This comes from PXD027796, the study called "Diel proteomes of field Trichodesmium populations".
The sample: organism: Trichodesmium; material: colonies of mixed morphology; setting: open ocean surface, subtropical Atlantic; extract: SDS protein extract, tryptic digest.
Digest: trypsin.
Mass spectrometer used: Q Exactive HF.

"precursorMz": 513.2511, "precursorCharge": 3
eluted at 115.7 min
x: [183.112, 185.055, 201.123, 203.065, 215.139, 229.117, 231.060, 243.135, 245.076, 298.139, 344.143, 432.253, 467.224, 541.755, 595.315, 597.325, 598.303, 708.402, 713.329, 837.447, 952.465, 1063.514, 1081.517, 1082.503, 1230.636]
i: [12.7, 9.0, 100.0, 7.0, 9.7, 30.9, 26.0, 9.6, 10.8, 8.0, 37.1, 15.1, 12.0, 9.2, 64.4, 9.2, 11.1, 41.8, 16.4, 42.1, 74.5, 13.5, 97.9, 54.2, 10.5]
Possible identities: {"IDDIEDEIYREK": "99%"}
Modifications: none
Formula: C66H104N16O26
Error: +0.5 ppm
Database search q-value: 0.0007
Residues whose order the peaks leave open: I1-D2, R10-K12
Peak identities: y3 = 432.253, y4 = 595.315, y5 = 708.402, y6 = 837.447, y7 = 952.465, y8 = 1081.517, b2 = 229.117, b3 = 344.143, y8-H2O = 1063.514, a2 = 201.123, int DD-CO = 203.065, int IE-CO = 215.139, int DD = 231.060, int IE = 243.135, int ED = 245.076